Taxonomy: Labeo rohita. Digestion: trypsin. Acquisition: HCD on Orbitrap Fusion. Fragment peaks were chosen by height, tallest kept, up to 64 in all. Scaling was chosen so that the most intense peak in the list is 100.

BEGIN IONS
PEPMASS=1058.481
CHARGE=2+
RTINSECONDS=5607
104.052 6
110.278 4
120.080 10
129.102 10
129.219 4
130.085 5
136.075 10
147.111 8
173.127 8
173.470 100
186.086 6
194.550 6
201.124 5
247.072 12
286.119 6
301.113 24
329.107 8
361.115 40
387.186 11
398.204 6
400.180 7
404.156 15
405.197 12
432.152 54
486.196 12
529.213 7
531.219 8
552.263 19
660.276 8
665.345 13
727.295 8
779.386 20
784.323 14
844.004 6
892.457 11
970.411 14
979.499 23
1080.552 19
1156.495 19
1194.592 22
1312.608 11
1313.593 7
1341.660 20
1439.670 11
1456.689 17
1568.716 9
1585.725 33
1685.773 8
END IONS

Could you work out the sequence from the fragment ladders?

A precursor at m/z 1058.481 with charge 2+ means a neutral mass of 2114.947 Da.

From a start of water plus a proton (19.018), the y ions read from the C-terminal end:
y1 147.111: +128.093 = K
y3 405.197: +258.086 = maybe E + E
y4 552.263: +147.066 = F
y5 665.345: +113.082 = L/I
y6 779.386: +114.041 = N
y8 979.499: +200.113 = a gap that fits L/I + S, or T + V (order open)
y9 1080.552: +101.053 = T
y10 1194.592: +114.040 = N
y11 1341.660: +147.068 = F
y12 1456.689: +115.029 = D
y13 1585.725: +129.036 = E
Spacing between the final y ion and MH+: 530.23 = an unassigned stretch

b ladder from the N-terminus, baseline proton = 1.007:
b2 247.072: +246.065 = a gap that fits D + M (order open)
b3 361.115: +114.043 = N
b4 432.152: +71.037 = A
b5 531.219: +99.067 = V

What the steps support is {246.065}NAVEDFNT{200.113}NLF{258.086}K; they leave the rest open. Each L may be isoleucine.

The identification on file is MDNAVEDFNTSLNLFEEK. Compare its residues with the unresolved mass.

246.065 Da is MD, whose residues add up to 246.067.
200.113 Da is SL, whose residues add up to 200.116.
258.086 Da is EE, whose residues add up to 258.085.
The whole peptide comes to 2114.947 Da, against 2114.947 measured.

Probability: 99%
Fragment matches: 147.111 is y1, 405.197 is y3, 552.263 is y4, 665.345 is y5, 779.386 is y6, 979.499 is y8, 1080.552 is y9, 1194.592 is y10, 1341.660 is y11, 1456.689 is y12, 1585.725 is y13, 247.072 is b2, 361.115 is b3, 432.152 is b4, 531.219 is b5, 129.102 is y1-H2O, 130.085 is y1-NH3, 387.186 is y3-H2O, 1439.670 is y12-NH3, 1568.716 is y13-NH3, 404.156 is a4, 186.086 is NA internal, 301.113 is DNA internal, 400.180 is DNAV internal, 104.052 is Imm-M, 120.080 is Imm-F